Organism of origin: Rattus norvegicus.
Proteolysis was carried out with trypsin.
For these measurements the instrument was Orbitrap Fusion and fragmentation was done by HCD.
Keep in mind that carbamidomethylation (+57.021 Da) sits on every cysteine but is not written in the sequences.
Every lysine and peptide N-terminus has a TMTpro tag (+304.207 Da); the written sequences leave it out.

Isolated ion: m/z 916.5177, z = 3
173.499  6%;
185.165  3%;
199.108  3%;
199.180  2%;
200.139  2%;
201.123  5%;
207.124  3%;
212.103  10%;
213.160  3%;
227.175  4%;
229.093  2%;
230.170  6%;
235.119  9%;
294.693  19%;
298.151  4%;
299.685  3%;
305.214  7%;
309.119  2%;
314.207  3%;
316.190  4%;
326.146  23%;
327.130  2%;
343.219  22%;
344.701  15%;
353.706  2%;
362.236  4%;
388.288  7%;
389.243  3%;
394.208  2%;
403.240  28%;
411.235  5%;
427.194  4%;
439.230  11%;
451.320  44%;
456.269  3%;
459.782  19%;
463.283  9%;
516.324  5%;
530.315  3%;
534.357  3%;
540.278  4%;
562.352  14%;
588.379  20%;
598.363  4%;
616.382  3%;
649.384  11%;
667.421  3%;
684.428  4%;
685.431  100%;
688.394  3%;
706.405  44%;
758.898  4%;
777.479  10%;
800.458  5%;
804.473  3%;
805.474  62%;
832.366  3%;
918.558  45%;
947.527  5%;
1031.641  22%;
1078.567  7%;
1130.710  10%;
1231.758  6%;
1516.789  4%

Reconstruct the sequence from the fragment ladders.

The neutral mass of the precursor (m/z 916.5177, 3+) is 2746.531 Da.

y ions read from the C-terminal end; the starting point is water plus a proton (19.018):
y1 451.320: +432.302 = K(+304.21)
y2 588.379: +137.059 = H
y3 685.431: +97.052 = P
y4 800.458: +115.027 = D
y5 947.527: +147.069 = F
y6 1078.567: +131.040 = M
y? 1516.789: +438.222 = a gap (residues unknown)
From the last y ion up to MH+: 1230.75 = a gap (residues unknown)

b series from the N-terminal end, starting value H+ (1.007):
b1 362.236: +361.229 = G with the terminal +304.21
b2 463.283: +101.047 = T
b3 562.352: +99.069 = V
b4 649.384: +87.032 = S
b5 706.405: +57.021 = G
b6 805.474: +99.069 = V
b7 918.558: +113.084 = L/I
b8 1031.641: +113.083 = L/I
b9 1130.710: +99.069 = V
b10 1231.758: +101.048 = T

So far the sequence reads GTVSGVLLVT<438.222>MFDPHK, with masses in place of the unread parts. Each L may be isoleucine.

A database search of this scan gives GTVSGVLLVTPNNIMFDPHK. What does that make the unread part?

438.222 = PNNI (calculated 438.223)
Whole peptide: calculated 2746.534 Da, measured 2746.531.

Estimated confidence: confident
Labelled peaks:
| m/z | ion |
|---|---|
| 185.165 | VL-CO internal |
| 199.108 | TP internal |
| 199.180 | LL-CO internal |
| 201.123 | TV internal |
| 207.124 | PH-CO internal |
| 212.103 | PN internal |
| 213.160 | VL internal |
| 227.175 | LL internal |
| 229.093 | NN internal |
| 235.119 | PH internal |
| 294.693 | y2^2 |
| 305.214 | tag ion |
| 314.207 | LVT internal |
| 326.146 | PNN internal |
| 343.219 | y3^2 |
| 362.236 | b1 |
| 427.194 | TPNN internal |
| 439.230 | PNNI internal |
| 451.320 | y1 |
| 463.283 | b2 |
| 534.357 | a3 |
| 562.352 | b3 |
| 588.379 | y2 |
| 649.384 | b4 |
| 667.421 | y3-H2O |
| 685.431 | y3 |
| 688.394 | b5-H2O |
| 706.405 | b5 |
| 758.898 | y10^2 |
| 777.479 | a6 |
| 800.458 | y4 |
| 805.474 | b6 |
| 918.558 | b7 |
| 947.527 | y5 |
| 1031.641 | b8 |
| 1078.567 | y6 |
| 1130.710 | b9 |
| 1231.758 | b10 |
| 1516.789 | y10 |